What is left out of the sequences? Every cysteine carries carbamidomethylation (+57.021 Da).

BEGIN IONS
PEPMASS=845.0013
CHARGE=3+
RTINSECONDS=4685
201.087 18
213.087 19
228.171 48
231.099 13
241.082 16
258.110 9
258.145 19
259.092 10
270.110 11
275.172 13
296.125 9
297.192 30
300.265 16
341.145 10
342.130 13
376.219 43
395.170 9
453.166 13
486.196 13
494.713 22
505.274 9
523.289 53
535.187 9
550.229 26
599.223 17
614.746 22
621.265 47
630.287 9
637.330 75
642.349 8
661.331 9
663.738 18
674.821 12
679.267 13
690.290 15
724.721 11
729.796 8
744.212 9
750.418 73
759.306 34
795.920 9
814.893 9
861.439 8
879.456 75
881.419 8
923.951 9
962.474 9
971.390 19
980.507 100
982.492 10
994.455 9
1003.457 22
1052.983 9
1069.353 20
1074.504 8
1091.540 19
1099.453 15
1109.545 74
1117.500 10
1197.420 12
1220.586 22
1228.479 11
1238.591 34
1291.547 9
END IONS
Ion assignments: 980.51 (y8); 879.46 (y7); 637.33 (y5); 1109.55 (y9); 750.42 (y6); 523.29 (y4); 228.17 (b2); 621.27 (b5); 376.22 (y3); 1238.59 (y10); 297.19 (b3-98); 1220.59 (y10-18); 213.09 (internal PD); 258.15 (y2-17); 1091.54 (y9-18); 663.74 (b11-98^2); 599.22 (b10-98^2); 241.08 (internal EE-18); 690.29 (b6-98); 275.17 (y2); 231.10 (internal ET); 674.82 (y11-18^2); 1197.42 (b10-98); 341.15 (internal PDQ); 259.09 (internal EE); 505.27 (y4-18); 395.17 (b3); 535.19 (b9-98^2); 258.11 (internal QE); 861.44 (y7-18)
Top candidate: KVS[Phospho]PES[Phospho]S[Phospho]PDQEETEINFTQK - 98%
PTMs: phosphorylation on S3, phosphorylation on S6 and phosphorylation on S7
Elemental formula: C97H156N25O48P3
Precursor error: +2.9 ppm
Explained intensity: 67%
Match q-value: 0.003
From protein: E3 ubiquitin-protein ligase RNF168 (RNF168, Q8IYW5)
Protein positions: 409-428
Observed mass: 2531.982 Da

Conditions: Sampled organism(s): Homo sapiens. Sample conditions: strain: Jurkat (CD22BBz CAR clone) co-incubated with NALM6; material: cells; time: 15 min co-incubation; extract: phosphopeptides (TiO2 and Fe-NTA enrichment); fraction: high pH fraction 5. Protease for the digest: trypsin. Acquisition details: instrument Q Exactive HF-X, fragmentation HCD.